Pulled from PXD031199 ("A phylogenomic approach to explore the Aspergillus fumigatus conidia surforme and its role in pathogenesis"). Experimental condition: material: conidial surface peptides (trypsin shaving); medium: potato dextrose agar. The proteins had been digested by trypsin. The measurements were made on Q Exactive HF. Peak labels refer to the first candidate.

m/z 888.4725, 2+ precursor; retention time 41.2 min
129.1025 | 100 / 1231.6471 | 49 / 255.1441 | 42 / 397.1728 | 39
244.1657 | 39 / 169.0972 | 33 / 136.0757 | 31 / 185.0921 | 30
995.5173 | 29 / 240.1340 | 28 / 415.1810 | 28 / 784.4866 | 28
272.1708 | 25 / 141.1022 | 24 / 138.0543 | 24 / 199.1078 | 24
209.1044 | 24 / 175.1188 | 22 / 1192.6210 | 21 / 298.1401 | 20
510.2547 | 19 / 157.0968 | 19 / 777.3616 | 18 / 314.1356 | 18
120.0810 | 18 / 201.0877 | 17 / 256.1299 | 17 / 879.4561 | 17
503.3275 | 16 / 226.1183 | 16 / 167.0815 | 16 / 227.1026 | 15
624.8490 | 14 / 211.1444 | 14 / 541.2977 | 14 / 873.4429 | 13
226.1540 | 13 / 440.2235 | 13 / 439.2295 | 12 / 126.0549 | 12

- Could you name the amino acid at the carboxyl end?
  R, that is, arginine.

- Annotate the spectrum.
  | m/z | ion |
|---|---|
| 175.1188 | y1 +R |
| 272.1708 | y2 +P |
| 995.5173 | y9 |
| 624.8490 | y11²⁺ +PR |
| 185.0921 | b2 +SP |
| 314.1356 | b3 +E |
| 415.1810 | b4 +T |
| 1192.6210 | b11 |
| 255.1441 | y2-NH3 |
| 1231.6471 | y11-NH3 |
| 167.0815 | b2-H2O |
| 397.1728 | b4-H2O |
| 510.2547 | b5-H2O |
| 157.0968 | a2 |
| 879.4561 | parent-H2O²⁺ |

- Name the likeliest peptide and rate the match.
  SPETIPRPISNPSQPR
Certainty: 99%
Competing matches: n/a

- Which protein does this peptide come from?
  ATP-dependent RNA helicase dhh1 (dhh1, A1D8G1, Neosartorya fischeri), residues 423 to 438; number of other genes with the same peptide: 3.

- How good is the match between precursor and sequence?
  The deviation from the calculated m/z of 888.4736 is -1.2 ppm.